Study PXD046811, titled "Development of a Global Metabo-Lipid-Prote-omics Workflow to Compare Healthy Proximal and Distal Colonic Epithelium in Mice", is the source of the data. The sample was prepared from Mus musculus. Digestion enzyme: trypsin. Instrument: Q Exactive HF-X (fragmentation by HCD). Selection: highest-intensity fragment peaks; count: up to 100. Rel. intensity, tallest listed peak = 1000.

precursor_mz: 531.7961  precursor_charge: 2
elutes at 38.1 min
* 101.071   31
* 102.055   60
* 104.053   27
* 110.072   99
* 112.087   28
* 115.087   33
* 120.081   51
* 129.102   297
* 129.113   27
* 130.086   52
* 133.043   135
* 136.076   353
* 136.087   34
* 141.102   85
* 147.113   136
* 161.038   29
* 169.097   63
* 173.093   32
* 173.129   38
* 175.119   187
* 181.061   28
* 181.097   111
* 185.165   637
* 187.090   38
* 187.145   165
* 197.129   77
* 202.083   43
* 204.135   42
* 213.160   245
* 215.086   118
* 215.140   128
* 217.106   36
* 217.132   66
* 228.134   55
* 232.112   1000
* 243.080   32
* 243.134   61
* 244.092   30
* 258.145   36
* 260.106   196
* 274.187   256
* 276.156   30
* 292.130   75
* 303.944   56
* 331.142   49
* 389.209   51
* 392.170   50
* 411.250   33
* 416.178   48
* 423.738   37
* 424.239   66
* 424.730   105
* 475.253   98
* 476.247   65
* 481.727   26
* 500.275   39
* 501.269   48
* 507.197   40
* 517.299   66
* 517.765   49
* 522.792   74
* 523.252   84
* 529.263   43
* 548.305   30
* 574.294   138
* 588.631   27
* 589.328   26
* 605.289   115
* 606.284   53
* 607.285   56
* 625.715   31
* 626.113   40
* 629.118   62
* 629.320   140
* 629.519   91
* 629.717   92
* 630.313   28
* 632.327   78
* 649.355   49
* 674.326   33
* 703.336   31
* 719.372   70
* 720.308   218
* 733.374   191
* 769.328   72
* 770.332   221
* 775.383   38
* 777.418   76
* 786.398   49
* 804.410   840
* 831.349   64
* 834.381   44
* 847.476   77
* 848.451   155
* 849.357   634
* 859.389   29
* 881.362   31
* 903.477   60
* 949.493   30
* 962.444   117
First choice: LTAGATHHVR 0.99
Chemical formula: C45H75N17O13
Mass error: +4.3 ppm
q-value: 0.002
Cleavage: one end was not made by the enzyme
Stretches of unproven order: G4-A5
Ions assigned: 175.119 y1 | 274.187 y2 | 411.250 y3 | 548.305 y4 | 649.355 y5 | 777.418 y7 | 389.209 y7²⁺ | 848.451 y8 | 424.730 y8²⁺ | 949.493 y9 | 475.253 y9²⁺ | 215.140 b2 | 632.327 y5-NH3 | 197.129 b2-H2O | 187.145 a2 | 522.792 prec-H2O²⁺ | 110.072 imm. H | 112.087 imm. R-NH3 | 129.113 imm. R